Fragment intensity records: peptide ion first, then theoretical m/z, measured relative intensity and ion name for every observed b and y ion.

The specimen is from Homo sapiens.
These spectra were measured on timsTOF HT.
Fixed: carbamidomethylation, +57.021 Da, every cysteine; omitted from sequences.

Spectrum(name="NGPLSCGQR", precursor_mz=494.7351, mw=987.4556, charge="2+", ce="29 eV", ms2=[(607.262,100.0,"y(5)"),(520.230,37.1,"y(4)"),(720.346,31.4,"y(6)"),(360.199,30.2,"y(3)"),(817.398,25.3,"y(7)"),(269.124,13.5,"b(3)"),(874.420,13.5,"y(8)")])

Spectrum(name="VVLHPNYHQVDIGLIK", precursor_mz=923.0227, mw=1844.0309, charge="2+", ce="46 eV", ms2=[(543.386,100.0,"y(5)"),(658.413,77.8,"y(6)"),(1187.632,75.4,"b(10)"),(1396.758,69.8,"y(12)"),(373.281,61.1,"y(3)"),(430.302,57.1,"y(4)"),(1302.659,57.1,"b(11)"),(823.446,54.8,"b(7)"),(1088.564,47.6,"b(9)"),(449.287,46.8,"b(4)"),(660.383,43.7,"b(6)"),(260.197,42.1,"y(2)"),(546.340,41.3,"b(5)"),(960.505,40.5,"b(8)"),(1472.765,39.7,"b(13)"),(1646.901,34.9,"y(14)"),(1022.599,33.3,"y(9)"),(199.144,31.0,"b(2)"),(1299.706,31.0,"y(11)"),(1185.663,30.2,"y(10)"),(1533.817,30.2,"y(13)"),(757.482,28.6,"y(7)"),(885.540,26.2,"y(8)")])

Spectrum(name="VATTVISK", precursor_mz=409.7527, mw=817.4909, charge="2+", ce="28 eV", ms2=[(719.430,100.0,"y(7)"),(648.393,60.9,"y(6)"),(347.229,58.7,"y(3)"),(446.297,58.7,"y(4)"),(373.208,52.2,"b(4)"),(547.345,50.0,"y(5)")])

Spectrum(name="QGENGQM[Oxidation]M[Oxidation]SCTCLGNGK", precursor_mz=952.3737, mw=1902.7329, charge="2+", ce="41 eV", ms2=[(648.313,100.0,"y(6)"),(375.199,86.0,"y(4)"),(761.288,84.9,"b(7)"),(996.424,82.6,"y(9)"),(749.361,74.4,"y(7)"),(488.283,65.1,"y(5)"),(614.253,62.8,"b(6)"),(909.392,55.8,"y(8)"),(908.324,50.0,"b(8)"),(429.173,44.2,"b(4)"),(1143.459,41.9,"y(10)")])